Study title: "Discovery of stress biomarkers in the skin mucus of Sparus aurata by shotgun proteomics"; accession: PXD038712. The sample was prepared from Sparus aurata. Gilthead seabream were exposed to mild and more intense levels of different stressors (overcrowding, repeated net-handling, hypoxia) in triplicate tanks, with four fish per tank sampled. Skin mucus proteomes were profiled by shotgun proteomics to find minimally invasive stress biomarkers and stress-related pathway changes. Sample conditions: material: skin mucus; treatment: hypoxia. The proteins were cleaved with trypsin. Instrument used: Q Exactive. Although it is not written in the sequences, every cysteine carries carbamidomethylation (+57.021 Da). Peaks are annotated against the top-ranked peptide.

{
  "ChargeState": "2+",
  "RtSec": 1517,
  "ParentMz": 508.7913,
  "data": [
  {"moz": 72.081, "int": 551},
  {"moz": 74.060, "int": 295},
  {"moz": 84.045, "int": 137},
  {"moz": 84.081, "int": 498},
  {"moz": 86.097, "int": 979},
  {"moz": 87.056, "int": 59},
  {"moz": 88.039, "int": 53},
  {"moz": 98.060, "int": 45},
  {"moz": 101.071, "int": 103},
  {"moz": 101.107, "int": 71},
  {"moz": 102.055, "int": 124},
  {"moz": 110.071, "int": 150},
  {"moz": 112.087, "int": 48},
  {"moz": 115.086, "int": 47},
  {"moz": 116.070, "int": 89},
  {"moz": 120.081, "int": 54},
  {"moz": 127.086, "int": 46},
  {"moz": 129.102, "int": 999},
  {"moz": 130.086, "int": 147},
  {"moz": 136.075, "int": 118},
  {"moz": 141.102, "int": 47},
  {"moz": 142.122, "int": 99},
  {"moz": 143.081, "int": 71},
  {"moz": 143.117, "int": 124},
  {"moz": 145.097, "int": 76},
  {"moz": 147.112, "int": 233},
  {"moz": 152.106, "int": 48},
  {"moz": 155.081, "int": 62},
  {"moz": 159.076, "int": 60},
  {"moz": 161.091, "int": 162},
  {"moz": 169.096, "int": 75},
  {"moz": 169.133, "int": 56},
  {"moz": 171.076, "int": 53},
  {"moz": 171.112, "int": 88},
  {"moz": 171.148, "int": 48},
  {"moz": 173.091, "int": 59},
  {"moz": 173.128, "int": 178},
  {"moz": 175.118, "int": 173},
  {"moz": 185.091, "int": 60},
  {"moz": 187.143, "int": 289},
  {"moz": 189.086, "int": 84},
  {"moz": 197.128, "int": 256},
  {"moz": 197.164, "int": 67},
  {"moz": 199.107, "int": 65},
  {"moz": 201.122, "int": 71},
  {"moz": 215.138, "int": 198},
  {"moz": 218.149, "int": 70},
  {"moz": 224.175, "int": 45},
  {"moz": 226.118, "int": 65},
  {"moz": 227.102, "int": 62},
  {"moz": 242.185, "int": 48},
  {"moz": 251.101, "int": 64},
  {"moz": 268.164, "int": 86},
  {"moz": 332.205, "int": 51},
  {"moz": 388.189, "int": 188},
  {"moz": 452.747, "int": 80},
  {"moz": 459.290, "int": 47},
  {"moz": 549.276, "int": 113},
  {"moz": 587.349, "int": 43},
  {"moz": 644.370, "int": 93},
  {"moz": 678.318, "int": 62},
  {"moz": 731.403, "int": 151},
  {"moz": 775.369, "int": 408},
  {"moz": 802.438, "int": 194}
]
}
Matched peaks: 147.11 (y1 +K); 459.29 (y4 +AQL); 587.35 (y6 +GA); 644.37 (y7 +G); 731.40 (y8 +S); 802.44 (y9 +A); 215.14 (b2 +LT); 129.10 (y1-H2O); 130.09 (y1-NH3); 242.19 (y2-H2O); 197.13 (b2-H2O); 268.16 (b3-H2O); 187.14 (a2); 74.06 (T immonium); 84.05 (Q-NH3 immonium); 84.08 (K-NH3 immonium); 86.10 (L/I immonium); 101.07 (Q immonium); 101.11 (K immonium)
Rank 1: LTASGGAAQLK
Certainty: almost certain
Competing matches: none
Mods: none
Chemical formula: C43H77N13O15
Bonds covered: 6 of 10
Protein: Microtubule-associated protein futsch-like (LOC115570066, A0A671YP83)
Species: Sparus aurata
Order not shown by the fragments: L1-T2, G6-A7, A8-L10